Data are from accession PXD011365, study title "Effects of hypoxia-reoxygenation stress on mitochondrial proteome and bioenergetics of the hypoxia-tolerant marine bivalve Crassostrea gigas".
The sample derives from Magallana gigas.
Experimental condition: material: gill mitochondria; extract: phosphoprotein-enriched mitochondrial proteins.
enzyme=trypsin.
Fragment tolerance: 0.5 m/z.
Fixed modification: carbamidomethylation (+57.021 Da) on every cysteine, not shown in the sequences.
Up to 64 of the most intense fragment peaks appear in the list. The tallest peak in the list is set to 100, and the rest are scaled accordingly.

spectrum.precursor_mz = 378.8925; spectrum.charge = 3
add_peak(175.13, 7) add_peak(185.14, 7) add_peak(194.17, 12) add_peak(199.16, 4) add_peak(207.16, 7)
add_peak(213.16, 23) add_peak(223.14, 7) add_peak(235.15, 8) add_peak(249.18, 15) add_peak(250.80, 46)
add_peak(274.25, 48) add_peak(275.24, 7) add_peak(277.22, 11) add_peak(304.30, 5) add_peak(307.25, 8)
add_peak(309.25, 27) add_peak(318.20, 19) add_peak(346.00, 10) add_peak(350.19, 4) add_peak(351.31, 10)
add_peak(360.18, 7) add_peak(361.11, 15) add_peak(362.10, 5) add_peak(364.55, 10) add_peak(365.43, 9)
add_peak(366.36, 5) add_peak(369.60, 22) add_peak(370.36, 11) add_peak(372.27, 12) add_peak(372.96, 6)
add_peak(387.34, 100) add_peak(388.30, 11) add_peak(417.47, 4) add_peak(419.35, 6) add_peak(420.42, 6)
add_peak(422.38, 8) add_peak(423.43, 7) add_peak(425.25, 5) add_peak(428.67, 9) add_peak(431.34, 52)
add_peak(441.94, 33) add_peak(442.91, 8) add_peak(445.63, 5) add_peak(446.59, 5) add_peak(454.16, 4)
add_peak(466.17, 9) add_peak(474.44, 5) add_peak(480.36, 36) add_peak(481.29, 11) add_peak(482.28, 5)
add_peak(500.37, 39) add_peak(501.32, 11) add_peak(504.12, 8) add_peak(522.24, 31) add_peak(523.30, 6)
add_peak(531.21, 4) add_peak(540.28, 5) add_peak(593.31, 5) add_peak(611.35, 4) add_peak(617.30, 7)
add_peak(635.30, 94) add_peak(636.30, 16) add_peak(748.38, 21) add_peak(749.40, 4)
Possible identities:
* HPEASLLLVR, probability 99%
Mods: none | Formula: C51H87N15O14 | Mass error: -0.0 ppm | Intensity explained: 64% | Backbone bonds with an ion: 6 of 9 | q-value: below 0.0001 | Precursor neutral mass: 1133.656 Da | Residues the ladder does not order: H1-P2, E3-S5
Ions assigned: y3+ = 387.34, b6+ = 635.30, b8++ = 431.34, y2+ = 274.25, y4++ = 250.80, y4+ = 500.37, y8-H2O++ = 441.94, b5+ = 522.24, b6-H2O++ = 309.25, b7+ = 748.38, b6++ = 318.20, b6+ iso1 = 636.30, y3++ = 194.17, y3+ iso1 = 388.30, y4+ iso1 = 501.32, y5++ = 307.25, b2+ = 235.15, b8-H2O++ = 422.38, a2+ = 207.16, b6-H2O+ = 617.30, y1+ = 175.13, b5+ iso1 = 523.30, b7+ iso1 = 749.40